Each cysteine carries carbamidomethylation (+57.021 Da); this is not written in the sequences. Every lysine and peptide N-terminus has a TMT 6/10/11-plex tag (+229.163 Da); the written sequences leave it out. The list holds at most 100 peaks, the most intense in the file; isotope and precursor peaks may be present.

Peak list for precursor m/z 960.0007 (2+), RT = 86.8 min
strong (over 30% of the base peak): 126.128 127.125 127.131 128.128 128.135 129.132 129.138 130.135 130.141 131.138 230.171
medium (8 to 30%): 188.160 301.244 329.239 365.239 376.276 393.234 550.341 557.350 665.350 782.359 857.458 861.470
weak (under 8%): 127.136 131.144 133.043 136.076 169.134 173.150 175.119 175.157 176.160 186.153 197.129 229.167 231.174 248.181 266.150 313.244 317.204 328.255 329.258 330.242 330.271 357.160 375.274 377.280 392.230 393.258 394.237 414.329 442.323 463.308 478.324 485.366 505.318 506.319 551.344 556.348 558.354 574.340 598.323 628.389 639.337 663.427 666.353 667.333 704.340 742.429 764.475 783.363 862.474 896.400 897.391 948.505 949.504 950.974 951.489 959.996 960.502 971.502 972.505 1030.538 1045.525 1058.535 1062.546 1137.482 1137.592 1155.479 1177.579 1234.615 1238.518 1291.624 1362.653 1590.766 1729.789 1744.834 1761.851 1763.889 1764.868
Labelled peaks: 126.128 is reporter ion; 127.125 is reporter ion; 127.131 is reporter ion; 127.136 is reporter ion; 128.128 is reporter ion; 128.135 is reporter ion; 129.132 is reporter ion; 129.138 is reporter ion; 130.135 is reporter ion; 130.141 is reporter ion; 131.138 is reporter ion; 131.144 is reporter ion; 133.043 is immonium C(cam); 169.134 is internal PV-CO; 197.129 is internal PV; 230.171 is tag ion; 231.174 is tag ion isotope; 301.244 is a_1+; 329.239 is b_1+; 330.242 is b_1+ isotope; 357.160 is internal PVC; 376.276 is y_1+; 377.280 is y_1+ isotope; 414.329 is a_2+; 442.323 is b_2+; 505.318 is y_2+; 557.350 is b_3+; 558.354 is b_3+ isotope; 628.389 is b_4+; 665.350 is y_3+; 666.353 is y_3+ isotope; 742.429 is b_5+; 857.458 is b_6+; 861.470 is y_5+; 862.474 is y_5+ isotope; 948.505 is y_6+; 949.504 is y_6+ isotope; 951.489 is p-NH3++; 959.996 is p++; 960.502 is p++ isotope; 971.502 is b_7+; 972.505 is b_7+ isotope; 1030.538 is a_8+; 1045.525 is y_7-NH3+; 1058.535 is b_8+; 1062.546 is y_7+; 1177.579 is y_8+; 1291.624 is y_9+; 1362.653 is y_10+; 1590.766 is y_12+
Possible sequences:
#1 VLDANDNSPVCEK, probability 99%
PTMs: only the fixed ones
Monoisotopic mass: 1917.9872 Da
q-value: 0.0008
From protein: FAT atypical cadherin 1 (Fat1, A0A1L1SQU7)
Stretches of unproven order: P9-V10

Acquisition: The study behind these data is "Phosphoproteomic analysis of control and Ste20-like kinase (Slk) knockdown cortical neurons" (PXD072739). Organism(s): Mus musculus. Neurons lysed in SDS buffer with phosphatase inhibitors, lyophilized, trypsin digested, TMT10plex labelled, pooled, phosphopeptide enriched, fractionated by hydrophilic ion chromatography, analysed by nano LC-MS/MS on a Q Exactive. Experimental condition: material: cultured cortical neurons; time: 14-15 days in vitro; medium: Basal Medium Eagle with B-27, FBS, glucose, L-glutamine; extract: phosphopeptide enrichment; mixed conditions: control vector (channels 126-128C) and Slk knockdown shRNA (channels 129N-131). The peptides come from proteins digested with trypsin. The measurements used Q Exactive as the mass spectrometer and HCD for fragmentation.